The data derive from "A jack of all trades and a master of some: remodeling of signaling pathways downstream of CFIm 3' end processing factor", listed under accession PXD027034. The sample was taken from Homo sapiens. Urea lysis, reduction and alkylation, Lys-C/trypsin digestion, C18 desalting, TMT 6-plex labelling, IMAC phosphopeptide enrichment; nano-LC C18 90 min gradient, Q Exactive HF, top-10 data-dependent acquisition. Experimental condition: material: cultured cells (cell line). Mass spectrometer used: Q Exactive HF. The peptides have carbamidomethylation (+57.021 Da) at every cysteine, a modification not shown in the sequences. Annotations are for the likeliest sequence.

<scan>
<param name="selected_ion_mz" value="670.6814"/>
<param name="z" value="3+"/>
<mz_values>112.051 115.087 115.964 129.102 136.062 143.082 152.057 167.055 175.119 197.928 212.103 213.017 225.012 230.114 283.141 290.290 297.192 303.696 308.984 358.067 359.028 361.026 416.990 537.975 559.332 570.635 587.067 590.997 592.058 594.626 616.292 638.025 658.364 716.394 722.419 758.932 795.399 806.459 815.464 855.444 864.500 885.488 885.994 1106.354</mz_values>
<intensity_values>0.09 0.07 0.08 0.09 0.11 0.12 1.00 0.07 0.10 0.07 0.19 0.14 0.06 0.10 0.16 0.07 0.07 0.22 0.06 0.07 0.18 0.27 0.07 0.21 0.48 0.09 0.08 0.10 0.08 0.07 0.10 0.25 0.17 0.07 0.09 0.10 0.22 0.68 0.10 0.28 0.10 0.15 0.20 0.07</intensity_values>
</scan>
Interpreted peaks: none made
Best candidate: unassigned